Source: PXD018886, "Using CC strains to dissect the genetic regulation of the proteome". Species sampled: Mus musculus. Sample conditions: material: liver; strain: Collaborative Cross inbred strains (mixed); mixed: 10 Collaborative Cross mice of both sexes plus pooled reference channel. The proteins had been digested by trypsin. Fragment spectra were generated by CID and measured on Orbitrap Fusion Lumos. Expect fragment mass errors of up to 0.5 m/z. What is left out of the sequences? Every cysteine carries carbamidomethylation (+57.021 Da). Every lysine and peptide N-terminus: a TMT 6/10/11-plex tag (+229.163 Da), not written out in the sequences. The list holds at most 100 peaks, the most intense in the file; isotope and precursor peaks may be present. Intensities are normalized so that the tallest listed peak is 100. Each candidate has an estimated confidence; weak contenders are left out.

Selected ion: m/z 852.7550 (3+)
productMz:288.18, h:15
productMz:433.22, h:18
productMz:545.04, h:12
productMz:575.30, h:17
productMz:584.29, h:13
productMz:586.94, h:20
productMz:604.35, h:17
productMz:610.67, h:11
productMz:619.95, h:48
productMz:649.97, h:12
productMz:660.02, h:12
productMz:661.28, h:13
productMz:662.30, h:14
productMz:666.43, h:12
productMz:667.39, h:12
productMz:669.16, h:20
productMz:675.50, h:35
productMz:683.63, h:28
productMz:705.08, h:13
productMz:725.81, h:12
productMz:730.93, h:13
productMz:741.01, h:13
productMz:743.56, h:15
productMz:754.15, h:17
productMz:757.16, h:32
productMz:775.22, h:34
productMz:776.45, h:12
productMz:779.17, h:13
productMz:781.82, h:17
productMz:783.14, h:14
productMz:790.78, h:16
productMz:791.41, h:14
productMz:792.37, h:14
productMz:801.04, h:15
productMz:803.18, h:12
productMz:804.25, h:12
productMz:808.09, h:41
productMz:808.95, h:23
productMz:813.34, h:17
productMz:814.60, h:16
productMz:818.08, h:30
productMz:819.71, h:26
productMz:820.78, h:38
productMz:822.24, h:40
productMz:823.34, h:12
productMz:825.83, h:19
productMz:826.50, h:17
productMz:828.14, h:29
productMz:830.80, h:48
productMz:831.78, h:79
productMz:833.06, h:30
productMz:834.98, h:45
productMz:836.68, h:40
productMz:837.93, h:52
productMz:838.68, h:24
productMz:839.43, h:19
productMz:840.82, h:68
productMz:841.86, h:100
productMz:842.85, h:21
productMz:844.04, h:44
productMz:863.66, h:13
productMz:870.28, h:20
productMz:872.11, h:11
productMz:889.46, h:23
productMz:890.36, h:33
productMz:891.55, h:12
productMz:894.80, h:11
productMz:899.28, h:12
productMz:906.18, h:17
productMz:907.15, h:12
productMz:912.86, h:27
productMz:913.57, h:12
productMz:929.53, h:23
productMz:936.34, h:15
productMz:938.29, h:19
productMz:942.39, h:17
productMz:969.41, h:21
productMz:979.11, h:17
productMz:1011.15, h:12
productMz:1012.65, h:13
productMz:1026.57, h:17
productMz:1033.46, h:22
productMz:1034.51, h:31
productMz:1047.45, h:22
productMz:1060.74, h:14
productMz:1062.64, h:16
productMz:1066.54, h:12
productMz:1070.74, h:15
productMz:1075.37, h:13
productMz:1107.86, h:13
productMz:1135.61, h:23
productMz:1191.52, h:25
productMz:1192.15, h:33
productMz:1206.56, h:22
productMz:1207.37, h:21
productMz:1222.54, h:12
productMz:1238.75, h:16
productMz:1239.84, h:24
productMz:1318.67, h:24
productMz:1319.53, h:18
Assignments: y2 288.18; y5 757.16; y6 870.28; y11(2+) 683.63; b4 662.30; b5 775.22; b7 1075.37; b12(2+) 808.09; b13(2+) 844.04; b18(2+) 1191.52; y10(2+) or y4 619.95
Candidate: ETAMINWDQPAEAIHNW[Dioxidation]IR
Probability: 0.35